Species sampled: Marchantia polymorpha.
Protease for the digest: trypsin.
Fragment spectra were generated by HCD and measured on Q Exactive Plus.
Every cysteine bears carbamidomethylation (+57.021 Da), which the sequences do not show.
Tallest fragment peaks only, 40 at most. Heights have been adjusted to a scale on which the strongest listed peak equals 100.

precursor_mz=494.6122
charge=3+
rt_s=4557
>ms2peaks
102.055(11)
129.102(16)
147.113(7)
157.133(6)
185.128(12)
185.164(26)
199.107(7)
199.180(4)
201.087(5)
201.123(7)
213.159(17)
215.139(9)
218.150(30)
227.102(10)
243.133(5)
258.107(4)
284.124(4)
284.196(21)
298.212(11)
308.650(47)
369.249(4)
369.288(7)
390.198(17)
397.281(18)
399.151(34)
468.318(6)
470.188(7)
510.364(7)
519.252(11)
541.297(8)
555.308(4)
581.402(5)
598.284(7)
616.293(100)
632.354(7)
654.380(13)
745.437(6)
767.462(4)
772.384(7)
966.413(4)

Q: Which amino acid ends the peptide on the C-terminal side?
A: K = lysine.

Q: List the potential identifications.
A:
1) VIAIIAEGVPEGDAK, probability 99%

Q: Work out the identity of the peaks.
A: E immonium at 102.055 | y1-18 at 129.102 | y1 at 147.113 | int(IA-28) at 157.133 | int(IA) at 185.128 | a2 at 185.164 | int(PE-28) at 199.107 | int(AE) at 201.087 | y2-17 at 201.123 | b2 at 213.159 | y2 at 218.150 | int(PE) at 227.102 | int(AEG) at 258.107 | int(PEG) at 284.124 | b3 at 284.196 | int(IAI) at 298.212 | y6^2 at 308.650 | int(AIIA) at 369.249 | a4 at 369.288 | y4 at 390.198 | b4 at 397.281 | int(PEGD) at 399.151 | int(PEGDA) at 470.188 | b5 at 510.364 | b6 at 581.402 | y6-18 at 598.284 | y6 at 616.293 | b8 at 767.462 | y8 at 772.384

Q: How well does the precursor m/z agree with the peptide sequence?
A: That is an error of +0.7 ppm, since the calculated m/z is 494.6118.